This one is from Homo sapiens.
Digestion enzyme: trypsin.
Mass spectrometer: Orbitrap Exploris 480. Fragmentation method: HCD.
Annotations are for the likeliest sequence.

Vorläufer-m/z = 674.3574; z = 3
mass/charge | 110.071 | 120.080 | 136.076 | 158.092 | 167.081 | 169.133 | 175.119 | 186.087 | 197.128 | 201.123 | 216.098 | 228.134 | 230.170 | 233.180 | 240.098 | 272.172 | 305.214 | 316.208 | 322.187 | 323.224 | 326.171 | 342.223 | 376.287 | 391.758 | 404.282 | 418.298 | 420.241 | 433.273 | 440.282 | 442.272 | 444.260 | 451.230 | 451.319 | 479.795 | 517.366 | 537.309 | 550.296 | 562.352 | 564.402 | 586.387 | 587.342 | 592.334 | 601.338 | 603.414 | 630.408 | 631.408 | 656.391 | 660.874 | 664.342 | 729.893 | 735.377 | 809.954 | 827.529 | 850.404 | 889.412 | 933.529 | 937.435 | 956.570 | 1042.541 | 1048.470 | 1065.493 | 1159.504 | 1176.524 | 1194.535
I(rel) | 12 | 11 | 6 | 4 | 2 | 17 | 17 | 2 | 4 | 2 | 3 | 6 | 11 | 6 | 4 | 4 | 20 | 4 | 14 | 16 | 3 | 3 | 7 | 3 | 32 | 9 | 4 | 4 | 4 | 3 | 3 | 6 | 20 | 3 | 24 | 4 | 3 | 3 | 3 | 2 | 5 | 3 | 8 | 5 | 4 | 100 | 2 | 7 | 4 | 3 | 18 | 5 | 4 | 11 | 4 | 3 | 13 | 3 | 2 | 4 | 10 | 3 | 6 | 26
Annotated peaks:
mz,ion
175.119,y1
322.187,y2
451.230,y3
550.296,y4
664.342,y5
735.377,y6
850.404,y7
937.435,y8
1065.493,y9
1194.535,y10
404.282,b1
517.366,b2
631.408,b3
827.529,b5
956.570,b6
158.092,y1-NH3
1048.470,y9-NH3
1176.524,y10-H2O
376.287,a1
603.414,a3
169.133,internal-PV-CO
186.087,internal-AN
197.128,internal-PV
216.098,internal-QS
228.134,internal-IN
326.171,internal-PVE
120.080,F immonium
305.214,tag ion
Ranking:
* (tmtpro)-VINPVEQSDANVEFR - firm
PTMs: a TMTpro tag on the N-terminus
Calculated monoisotopic mass: 2020.0550 Da
Mass error: -2.3 ppm
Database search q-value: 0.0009
From protein: Protein prune homolog 2 (PRUNE2, Q8WUY3)
Location: 127-141
Taxon: Homo sapiens
Stretches of unproven order: P4-V5